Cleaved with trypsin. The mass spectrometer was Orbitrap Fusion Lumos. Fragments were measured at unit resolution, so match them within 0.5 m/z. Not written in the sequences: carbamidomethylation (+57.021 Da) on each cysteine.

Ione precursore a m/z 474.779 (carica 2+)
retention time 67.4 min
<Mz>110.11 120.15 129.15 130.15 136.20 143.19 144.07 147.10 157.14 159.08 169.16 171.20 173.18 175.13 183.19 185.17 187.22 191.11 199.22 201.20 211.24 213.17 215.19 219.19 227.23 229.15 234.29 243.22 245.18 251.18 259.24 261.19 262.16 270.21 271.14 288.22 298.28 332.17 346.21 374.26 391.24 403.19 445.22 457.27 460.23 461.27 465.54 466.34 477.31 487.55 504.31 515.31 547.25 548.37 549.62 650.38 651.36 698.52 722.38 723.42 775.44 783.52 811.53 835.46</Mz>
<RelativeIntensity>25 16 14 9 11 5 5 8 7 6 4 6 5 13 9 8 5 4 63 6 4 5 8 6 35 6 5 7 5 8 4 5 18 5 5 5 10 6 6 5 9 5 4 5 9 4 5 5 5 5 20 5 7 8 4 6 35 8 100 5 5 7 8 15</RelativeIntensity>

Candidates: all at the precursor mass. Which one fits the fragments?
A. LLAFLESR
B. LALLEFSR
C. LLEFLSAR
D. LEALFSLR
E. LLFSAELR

Chosen: A (LLAFLESR). Looking at matched b and y ions, we get 10 for A, 6 for B, 4 for C, 5 for D and 7 for E.

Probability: 99%
What each peak is: 120.15 [imm(F)], 157.14 [y1-H2O], 175.13 [y1], 199.22 [a2], 227.23 [b2], 245.18 [y2-NH3], 262.16 [y2], 270.21 [a3], 298.28 [b3], 374.26 [y3-NH3], 391.24 [y3], 445.22 [b4], 504.31 [y4], 651.36 [y5], 722.38 [y6], 723.42 [y6+i], 835.46 [y7]